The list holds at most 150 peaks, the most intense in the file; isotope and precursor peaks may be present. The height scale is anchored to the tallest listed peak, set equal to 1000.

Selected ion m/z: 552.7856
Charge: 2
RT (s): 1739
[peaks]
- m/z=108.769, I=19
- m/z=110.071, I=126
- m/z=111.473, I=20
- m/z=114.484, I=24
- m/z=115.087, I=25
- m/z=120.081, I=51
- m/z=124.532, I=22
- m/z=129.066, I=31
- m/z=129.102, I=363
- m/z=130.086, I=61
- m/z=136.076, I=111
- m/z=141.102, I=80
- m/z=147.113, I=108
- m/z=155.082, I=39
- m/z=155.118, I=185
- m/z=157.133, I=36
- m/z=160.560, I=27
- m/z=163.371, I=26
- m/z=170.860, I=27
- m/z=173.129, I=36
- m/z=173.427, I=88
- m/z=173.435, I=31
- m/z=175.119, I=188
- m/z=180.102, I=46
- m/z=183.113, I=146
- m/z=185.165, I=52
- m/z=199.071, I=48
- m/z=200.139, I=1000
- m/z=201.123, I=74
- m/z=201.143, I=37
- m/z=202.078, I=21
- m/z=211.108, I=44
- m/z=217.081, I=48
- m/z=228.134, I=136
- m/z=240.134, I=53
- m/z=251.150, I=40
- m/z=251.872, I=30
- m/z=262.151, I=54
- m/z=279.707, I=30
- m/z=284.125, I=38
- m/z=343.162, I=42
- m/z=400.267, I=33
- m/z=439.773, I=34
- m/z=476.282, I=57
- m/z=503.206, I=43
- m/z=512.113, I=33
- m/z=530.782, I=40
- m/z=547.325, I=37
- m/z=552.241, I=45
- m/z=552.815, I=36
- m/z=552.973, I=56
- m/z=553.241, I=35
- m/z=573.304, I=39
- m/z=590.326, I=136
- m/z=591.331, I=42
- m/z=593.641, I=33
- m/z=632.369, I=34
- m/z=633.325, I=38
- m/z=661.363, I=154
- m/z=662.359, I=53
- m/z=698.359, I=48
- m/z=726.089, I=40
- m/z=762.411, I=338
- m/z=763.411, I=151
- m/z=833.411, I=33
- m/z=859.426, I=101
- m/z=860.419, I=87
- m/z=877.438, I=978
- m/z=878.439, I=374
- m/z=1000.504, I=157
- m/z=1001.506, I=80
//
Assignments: 173.13: int(LS-28); 175.12: y1; 183.11: int(LS-18); 199.07: int(DT-18); 200.14: a2; 201.12: int(LS); 201.14: a2 isotope; 211.11: b2-17; 217.08: int(DT); 228.13: b2; 262.15: y2; 343.16: b3; 476.28: y4; 573.30: y5-17; 590.33: y5; 591.33: y5 isotope; 661.36: y6; 762.41: y7; 763.41: y7 isotope; 859.43: y8-18; 860.42: y8-17; 877.44: y8; 878.44: y8 isotope
Best match: NIDTANTLSR (0.50); alternatively NLDTANTLSR (0.50)
Measured neutral mass: 1103.557 Da

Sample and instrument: The digestion used trypsin. Spectra from Orbitrap Fusion, fragmentation method HCD.